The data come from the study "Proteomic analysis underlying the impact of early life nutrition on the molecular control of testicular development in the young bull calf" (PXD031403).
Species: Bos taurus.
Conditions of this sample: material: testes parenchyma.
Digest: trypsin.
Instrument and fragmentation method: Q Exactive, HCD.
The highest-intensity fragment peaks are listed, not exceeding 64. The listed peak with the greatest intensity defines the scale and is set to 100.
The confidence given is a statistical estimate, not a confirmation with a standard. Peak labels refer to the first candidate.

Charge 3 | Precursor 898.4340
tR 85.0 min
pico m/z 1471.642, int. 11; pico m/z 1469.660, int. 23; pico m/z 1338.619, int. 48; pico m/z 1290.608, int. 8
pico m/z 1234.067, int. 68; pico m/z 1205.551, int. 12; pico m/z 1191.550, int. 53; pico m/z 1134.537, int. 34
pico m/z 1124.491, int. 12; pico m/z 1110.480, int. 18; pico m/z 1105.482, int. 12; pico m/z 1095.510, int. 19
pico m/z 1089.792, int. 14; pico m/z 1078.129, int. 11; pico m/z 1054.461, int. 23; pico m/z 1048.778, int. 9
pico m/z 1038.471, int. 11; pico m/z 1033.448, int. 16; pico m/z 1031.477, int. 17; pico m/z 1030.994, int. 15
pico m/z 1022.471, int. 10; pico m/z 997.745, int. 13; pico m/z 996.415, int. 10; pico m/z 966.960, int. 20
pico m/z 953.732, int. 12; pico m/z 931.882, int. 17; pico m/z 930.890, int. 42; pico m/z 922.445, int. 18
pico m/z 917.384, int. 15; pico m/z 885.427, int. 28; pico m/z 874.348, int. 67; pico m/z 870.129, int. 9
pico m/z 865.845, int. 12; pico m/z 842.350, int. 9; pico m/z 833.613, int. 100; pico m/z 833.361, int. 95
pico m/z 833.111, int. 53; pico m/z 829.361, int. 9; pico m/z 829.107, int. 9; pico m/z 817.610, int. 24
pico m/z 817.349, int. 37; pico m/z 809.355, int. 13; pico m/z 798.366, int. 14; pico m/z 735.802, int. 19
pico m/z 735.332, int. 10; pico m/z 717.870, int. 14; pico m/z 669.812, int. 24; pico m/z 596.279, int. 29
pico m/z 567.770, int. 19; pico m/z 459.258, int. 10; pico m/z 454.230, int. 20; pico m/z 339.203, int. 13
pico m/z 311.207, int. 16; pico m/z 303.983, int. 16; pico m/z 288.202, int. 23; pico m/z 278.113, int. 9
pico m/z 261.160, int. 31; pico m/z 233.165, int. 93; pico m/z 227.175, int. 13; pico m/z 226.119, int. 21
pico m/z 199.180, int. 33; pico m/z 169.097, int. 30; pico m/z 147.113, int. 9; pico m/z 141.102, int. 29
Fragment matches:
y(2) +LR: 288.202
y(12) 2+: 717.870
y(15) 2+ +GYD: 885.427
y(16) 2+ +Y: 966.960
y(17) 2+ +Q: 1030.994
y(18) 2+ +E: 1095.510
y(20) 2+ +GY: 1205.551
y(21) 2+ +G: 1234.067
y(22) 2+ +L: 1290.608
b(2) +LL: 227.175
y(17)-NH3 2+: 1022.471
a(2): 199.180
Potential peptides:
1. LLGGYEQYGYDGRDYIALNEDLR (90%)
Modifications: none
Chemical formula: C120H177N31O40
Precursor mass error: +1.2 ppm
Neutral mass: 2692.280 Da